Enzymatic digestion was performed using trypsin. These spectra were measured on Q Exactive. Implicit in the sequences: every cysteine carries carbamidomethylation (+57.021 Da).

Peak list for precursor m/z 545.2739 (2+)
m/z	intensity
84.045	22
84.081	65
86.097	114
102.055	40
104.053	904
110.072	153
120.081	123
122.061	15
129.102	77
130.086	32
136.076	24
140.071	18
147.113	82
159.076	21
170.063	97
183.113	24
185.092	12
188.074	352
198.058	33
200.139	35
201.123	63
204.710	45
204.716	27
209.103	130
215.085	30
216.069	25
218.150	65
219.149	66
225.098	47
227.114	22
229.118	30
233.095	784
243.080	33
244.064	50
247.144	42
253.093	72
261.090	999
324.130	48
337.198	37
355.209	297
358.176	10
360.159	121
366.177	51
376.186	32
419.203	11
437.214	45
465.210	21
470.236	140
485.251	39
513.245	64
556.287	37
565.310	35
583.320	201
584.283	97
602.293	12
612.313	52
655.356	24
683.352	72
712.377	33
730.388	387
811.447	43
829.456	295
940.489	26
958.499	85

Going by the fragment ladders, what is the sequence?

Precursor m/z 545.2739, charge 2+, neutral mass 1088.533 Da.

The y-ion series, read from the C-terminus, with a start of 19.018 (water plus a proton):
y1 147.113: +128.095 = K
y2 218.150: +71.037 = A
y3 355.209: +137.059 = H
y4 470.236: +115.027 = D
y5 583.320: +113.084 = L/I
y6 730.388: +147.068 = F
y7 829.456: +99.068 = V
y8 958.499: +129.043 = E
Gap between the last y ion and the whole peptide (MH+): 131.04 = M

b series, N-terminal residue first, counted from a proton (1.007):
b2 261.090: +260.083 = maybe E + M; order not shown
b3 360.159: +99.069 = V

The match is MEVFLDHAK (calculated mass 1088.532 Da). Note that the steps do not separate L from I.

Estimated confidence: high, 99%
Annotated peaks:
* 261.090 = b2
* 104.053 = imm(M)
* 233.095 = a2
* 730.388 = y6
* 355.209 = y3
* 829.456 = y7
* 583.320 = y5
* 110.072 = imm(H)
* 470.236 = y4
* 209.103 = internal HA
* 120.081 = imm(F)
* 360.159 = b3
* 86.097 = imm(L/I)
* 958.499 = y8
* 147.113 = y1
* 129.102 = y1-H2O
* 253.093 = internal DH
* 219.149 = internal VF-CO
* 84.081 = imm(K-NH3)
* 218.150 = y2
* 513.245 = internal FLDH
* 201.123 = y2-NH3
* 366.177 = internal LDH
* 324.130 = internal DHA
* 225.098 = internal DH-CO
* 437.214 = internal LDHA
* 811.447 = y7-H2O
* 247.144 = internal VF
* 102.055 = imm(E)
* 337.198 = y3-H2O
* 565.310 = y5-H2O
* 200.139 = y2-H2O
* 712.377 = y6-H2O
* 243.080 = b2-H2O
* 376.186 = internal EVF
* 130.086 = y1-NH3
* 229.118 = internal EV
* 940.489 = y8-H2O
* 84.045 = imm(E-H2O)
* 358.176 = internal EVF-H2O